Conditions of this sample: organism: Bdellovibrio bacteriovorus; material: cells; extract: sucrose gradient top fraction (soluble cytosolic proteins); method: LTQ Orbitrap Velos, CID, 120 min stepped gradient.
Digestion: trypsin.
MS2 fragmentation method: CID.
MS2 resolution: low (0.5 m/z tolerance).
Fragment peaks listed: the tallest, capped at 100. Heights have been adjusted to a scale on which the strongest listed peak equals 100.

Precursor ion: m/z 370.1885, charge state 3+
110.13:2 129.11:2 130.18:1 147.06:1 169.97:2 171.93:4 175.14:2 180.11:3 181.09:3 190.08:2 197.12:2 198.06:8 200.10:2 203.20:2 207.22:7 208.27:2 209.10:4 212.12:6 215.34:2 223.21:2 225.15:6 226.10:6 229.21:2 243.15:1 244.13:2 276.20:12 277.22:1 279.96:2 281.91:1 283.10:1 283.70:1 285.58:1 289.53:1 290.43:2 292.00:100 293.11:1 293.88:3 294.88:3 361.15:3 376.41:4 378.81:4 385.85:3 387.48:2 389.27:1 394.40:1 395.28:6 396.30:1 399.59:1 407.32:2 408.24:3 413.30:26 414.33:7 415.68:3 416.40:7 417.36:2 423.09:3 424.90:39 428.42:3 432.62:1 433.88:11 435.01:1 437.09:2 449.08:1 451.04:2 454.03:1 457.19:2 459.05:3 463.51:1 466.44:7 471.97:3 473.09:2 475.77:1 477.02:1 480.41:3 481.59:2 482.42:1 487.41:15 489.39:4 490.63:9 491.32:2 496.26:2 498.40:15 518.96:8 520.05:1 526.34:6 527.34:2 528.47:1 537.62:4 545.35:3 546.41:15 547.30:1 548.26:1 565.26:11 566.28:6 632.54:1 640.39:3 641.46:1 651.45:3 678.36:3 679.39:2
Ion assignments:
* 110.13 = imm(H)
* 225.15 = b2-H2O
* 276.20 = y2
* 292.00 = b5^2
* 395.28 = y3-H2O
* 396.30 = y3-H2O isotope
* 413.30 = y3
* 414.33 = y3 isotope
* 424.90 = y7-H2O^2
* 433.88 = y7^2
* 490.63 = y8^2
* 526.34 = y4
* 527.34 = y4 isotope
* 565.26 = b5-H2O
* 640.39 = y5
* 641.46 = y5 isotope
Rank 1: QNEPNIHTR - near certain
Calculated mass: 1107.5421 Da
Backbone bonds with an ion: 6 of 8
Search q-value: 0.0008
Organism: Bdellovibrio bacteriovorus
Precursor neutral mass: 1107.544 Da